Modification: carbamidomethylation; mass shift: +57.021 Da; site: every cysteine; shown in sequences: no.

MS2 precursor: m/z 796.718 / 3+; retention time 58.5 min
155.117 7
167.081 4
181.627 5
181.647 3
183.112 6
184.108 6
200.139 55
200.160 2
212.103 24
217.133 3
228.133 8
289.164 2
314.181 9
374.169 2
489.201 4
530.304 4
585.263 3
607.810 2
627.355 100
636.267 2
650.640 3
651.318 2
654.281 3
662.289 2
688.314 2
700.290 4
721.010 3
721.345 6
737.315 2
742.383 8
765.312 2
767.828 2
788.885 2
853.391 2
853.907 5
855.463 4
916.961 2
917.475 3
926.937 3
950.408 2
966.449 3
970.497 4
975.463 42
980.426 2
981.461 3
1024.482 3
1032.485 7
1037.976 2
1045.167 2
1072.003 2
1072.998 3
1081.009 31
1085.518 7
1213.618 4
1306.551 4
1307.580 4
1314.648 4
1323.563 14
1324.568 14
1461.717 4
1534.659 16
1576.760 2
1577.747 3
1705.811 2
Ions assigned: {"internal PN-CO": 184.108, "a2": 200.139, "internal PN": 212.103, "b2": 228.133, "y2": 289.164, "y6 2+": 314.181, "internal PFE": 374.169, "y5": 530.304, "internal PNPFE": 585.263, "y6": 627.355, "internal PFEDF": 636.267, "internal PNPFED": 700.290, "y19 3+": 721.010, "y19 3+ iso1": 721.345, "internal PFEDFT": 737.315, "y7": 742.383, "y14 2+": 788.885, "y15 2+": 853.391, "y8": 855.463, "y16 2+": 926.937, "y17-H2O 2+": 966.449, "y9": 970.497, "y17 2+": 975.463, "y18 2+": 1032.485, "y19-H2O 2+": 1072.003, "y19 2+": 1081.009, "y10": 1085.518, "y11": 1213.618, "y12": 1314.648, "y13": 1461.717, "y14": 1576.760, "y15": 1705.811}
Putative peptide: NIPNPFEDFTKDDIDPGAINR 99%
Elemental formula: C105H158N28O36
Monoisotopic mass: 2387.1394 Da
Explained intensity: 73%
Backbone bonds with an ion: 16 of 20
From protein: Phospholipid-transporting ATPase DNF1 (DNF1, P32660)
Position in protein: 143-163
Neutral mass: 2387.132 Da

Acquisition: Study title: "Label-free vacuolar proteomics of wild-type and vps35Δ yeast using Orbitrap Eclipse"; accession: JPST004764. Sample from Saccharomyces cerevisiae. Vacuole isolation from stationary-phase cells; digestion with the Preomics iST kit; label-free DDA on an Orbitrap Eclipse with FAIMS (-45/-65 V); Proteome Discoverer search against UniProt yeast, 1% FDR. Sample conditions: strain: BY4741; material: isolated vacuoles; genotype: vps35 deletion; time: stationary phase. Digested with trypsin. Instrument = Orbitrap Eclipse; fragmentation = HCD.